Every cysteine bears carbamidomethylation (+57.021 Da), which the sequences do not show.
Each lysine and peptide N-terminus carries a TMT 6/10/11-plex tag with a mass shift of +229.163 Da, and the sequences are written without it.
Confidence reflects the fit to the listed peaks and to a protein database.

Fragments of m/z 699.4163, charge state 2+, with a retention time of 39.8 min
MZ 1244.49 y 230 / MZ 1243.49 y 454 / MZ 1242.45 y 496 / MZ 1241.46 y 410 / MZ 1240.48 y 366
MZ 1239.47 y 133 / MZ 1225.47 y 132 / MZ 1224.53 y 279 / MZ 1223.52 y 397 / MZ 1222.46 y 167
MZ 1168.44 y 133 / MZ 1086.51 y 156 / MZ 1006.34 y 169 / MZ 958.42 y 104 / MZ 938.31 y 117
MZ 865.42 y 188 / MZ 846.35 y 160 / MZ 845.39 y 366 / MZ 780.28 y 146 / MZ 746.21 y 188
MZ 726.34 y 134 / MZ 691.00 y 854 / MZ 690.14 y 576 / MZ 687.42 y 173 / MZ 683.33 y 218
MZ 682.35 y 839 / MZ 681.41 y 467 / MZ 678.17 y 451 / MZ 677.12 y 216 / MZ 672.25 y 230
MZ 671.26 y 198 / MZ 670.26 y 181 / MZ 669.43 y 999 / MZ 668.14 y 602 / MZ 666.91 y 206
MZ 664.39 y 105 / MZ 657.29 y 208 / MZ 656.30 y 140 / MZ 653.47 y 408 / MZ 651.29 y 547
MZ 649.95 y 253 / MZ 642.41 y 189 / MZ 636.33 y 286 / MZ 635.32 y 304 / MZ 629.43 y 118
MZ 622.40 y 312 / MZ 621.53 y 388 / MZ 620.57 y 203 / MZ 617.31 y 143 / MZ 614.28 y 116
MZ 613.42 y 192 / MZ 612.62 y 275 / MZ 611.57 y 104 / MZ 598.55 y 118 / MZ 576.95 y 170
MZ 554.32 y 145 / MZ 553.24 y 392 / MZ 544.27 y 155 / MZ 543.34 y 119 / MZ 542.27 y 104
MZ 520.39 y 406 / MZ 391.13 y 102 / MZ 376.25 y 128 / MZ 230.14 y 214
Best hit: EKELQHR, probability 95%
Precursor error: -0.9 ppm | Bond coverage: 6 of 6 | Neutral mass: 1396.818 Da
Peak labels:
m/z 553.24: y(4)
m/z 682.35: y(5)
m/z 520.39: y(6)^2
m/z 845.39: b(3)
m/z 958.42: b(4)
m/z 1086.51: b(5)
m/z 1223.52: b(6)
m/z 690.14: p-H2O^2
m/z 554.32: y(4) isotope
m/z 683.33: y(5) isotope
m/z 846.35: b(3) isotope
m/z 1224.53: b(6) isotope

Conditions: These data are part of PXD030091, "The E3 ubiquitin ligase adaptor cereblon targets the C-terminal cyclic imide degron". Species in the dataset: Homo sapiens and Bos taurus. Sample conditions: strain: MM.1S; material: cultured cells; extract: tryptic peptides, high-pH reversed-phase fraction; fraction: 8. The proteins were cleaved with trypsin. Tandem mass spectra were obtained on Orbitrap Fusion Lumos by means of CID fragmentation. Expect fragment mass errors of up to 0.5 m/z.